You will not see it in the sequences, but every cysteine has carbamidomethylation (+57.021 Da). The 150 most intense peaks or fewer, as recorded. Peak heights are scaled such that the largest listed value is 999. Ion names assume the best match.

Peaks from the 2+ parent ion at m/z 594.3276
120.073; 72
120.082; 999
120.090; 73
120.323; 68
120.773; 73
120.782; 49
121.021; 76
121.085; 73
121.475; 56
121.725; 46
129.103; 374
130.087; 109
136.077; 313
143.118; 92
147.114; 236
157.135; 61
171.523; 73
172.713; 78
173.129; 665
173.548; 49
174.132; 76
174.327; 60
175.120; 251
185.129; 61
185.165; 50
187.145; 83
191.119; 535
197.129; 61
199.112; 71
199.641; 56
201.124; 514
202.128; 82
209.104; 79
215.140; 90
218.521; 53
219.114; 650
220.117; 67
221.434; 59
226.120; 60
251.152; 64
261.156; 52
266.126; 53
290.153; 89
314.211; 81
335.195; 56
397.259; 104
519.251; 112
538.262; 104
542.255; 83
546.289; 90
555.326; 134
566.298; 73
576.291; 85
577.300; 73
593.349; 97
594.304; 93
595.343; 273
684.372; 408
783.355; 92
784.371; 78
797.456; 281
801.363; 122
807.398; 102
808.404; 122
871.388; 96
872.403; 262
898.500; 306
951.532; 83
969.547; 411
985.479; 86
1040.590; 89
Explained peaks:
147.114 y1 +K
397.259 y3 +HL
555.326 y5 +SA
684.372 y6 +E
797.456 y7 +I
898.500 y8 +T
969.547 y9 +A
1040.590 y10 +A
219.114 b2 +FA
290.153 b3 +A
129.103 y1-H2O
130.087 y1-NH3
951.532 y9-H2O
191.119 a2
187.145 int. TI-CO
197.129 int. TI-H2O
209.104 int. AH
215.140 int. TI
251.152 int. HL
120.082 Imm-F
220.117 b2+i
Best match: FAATIESAHLK [near certain]
Mods: none; Elemental formula: C54H86N14O16; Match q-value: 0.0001; Precursor neutral mass: 1186.641 Da; Order taken from the database: S7-A8, H9-L10

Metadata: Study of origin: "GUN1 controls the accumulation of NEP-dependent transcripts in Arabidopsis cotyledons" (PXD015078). Sample from Arabidopsis thaliana. Sample conditions: strain: Col-0; genotype: wild type; material: seedlings (cotyledons); treatment: lincomycin; time: 6 days after sowing; extract: soluble protein fraction. The protein sample was treated with trypsin for digestion. Spectrometer: Q Exactive.